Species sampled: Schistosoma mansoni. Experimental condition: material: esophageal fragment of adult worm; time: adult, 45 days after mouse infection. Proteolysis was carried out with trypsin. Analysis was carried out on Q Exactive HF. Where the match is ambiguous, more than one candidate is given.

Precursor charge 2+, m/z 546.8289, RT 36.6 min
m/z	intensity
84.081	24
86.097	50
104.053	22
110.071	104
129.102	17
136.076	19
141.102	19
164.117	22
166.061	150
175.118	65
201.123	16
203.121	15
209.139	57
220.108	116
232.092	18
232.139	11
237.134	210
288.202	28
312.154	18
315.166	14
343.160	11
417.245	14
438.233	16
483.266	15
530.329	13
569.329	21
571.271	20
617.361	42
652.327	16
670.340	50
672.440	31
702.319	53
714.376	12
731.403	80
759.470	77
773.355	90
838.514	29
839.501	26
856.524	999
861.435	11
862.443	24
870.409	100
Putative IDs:
  VHPSASIILR (near certain, 99%)
PTMs: none
Monoisotopic mass: 1091.6451 Da
Share of listed intensity explained: 63%
Backbone bonds with an ion: 5 of 9
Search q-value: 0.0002
Order not fixed by the main ion series: V1-H2, A5-I8
Fragment ions:
175.118,y(1)
288.202,y(2)
672.440,y(6)
759.470,y(7)
856.524,y(8)
237.134,b(2)
838.514,y(8)-H2O
839.501,y(8)-NH3
209.139,a(2)
201.123,int. SI
343.160,int. PSAS
569.329,int. PSASII
86.097,immonium L/I
110.071,immonium H
Further peaks fit a co-eluting peptide: KTEPDVVPAGSYYGR (3+, m/z 546.94): y(2) 232.139, b(5) 571.271, b(6) 670.340, y(6) 702.319, y(7) 773.355, y(8) 870.409